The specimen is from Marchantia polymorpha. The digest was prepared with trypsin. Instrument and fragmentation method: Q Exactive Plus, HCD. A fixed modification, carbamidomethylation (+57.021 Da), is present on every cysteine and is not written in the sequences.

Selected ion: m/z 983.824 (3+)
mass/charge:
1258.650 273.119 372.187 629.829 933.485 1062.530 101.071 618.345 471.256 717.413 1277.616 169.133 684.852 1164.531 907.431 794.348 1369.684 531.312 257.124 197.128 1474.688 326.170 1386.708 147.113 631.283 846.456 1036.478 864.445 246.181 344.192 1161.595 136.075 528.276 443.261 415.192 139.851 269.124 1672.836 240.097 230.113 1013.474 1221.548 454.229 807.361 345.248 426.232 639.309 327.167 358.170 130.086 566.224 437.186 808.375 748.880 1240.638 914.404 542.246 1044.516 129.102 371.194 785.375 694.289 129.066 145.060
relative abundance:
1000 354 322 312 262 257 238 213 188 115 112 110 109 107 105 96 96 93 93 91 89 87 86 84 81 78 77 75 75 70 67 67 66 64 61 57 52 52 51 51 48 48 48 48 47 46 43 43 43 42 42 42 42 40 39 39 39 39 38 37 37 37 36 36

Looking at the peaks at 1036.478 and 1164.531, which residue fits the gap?
The gap is 128.053, which matches glutamine (Q), residue mass 128.059.

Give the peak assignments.
Imm-Q at 101.071, y1-H2O at 129.102, y1-NH3 at 130.086, Imm-Y at 136.075, b2 at 145.060, y1 at 147.113, PV-CO internal at 169.133, PV internal at 197.128, TQ internal at 230.113, y2 at 246.181, QQ internal at 257.124, b3 at 273.119, PVE internal at 326.170, a4 at 344.192, y3 at 345.248, TQQ internal at 358.170, LEQ internal at 371.194, b4 at 372.187, GTQQ internal at 415.192, CYL internal at 437.186, a5 at 443.261, b5-NH3 at 454.229, b5 at 471.256, y5 at 531.312, PVESE internal at 542.246, CYLE internal at 566.224, y6 at 618.345, y12++ at 629.829, b6 at 631.283, y13-H2O++ at 684.852, y7 at 717.413, y14-H2O++ at 748.880, b7 at 794.348, y8 at 846.456, b8 at 907.431, y9 at 933.485, b9 at 1036.478, y10-H2O at 1044.516, y10 at 1062.530, y11 at 1161.595, b10 at 1164.531, y12-H2O at 1240.638, y12 at 1258.650, b11 at 1277.616, y13-NH3 at 1369.684, y13 at 1386.708, y16 at 1672.836

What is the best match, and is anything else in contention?
#1 SGQVVCYLEQLGTQQPVESEVSGEVVK (99%)

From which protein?
Lipoyl-binding domain-containing protein (AXG93_2210s1080, A0A176VWN7), residues 232 to 258.

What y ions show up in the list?
y1, y2, y3, y5, y6, y7, y8, y9, y10, y11, y12, y13 and y16.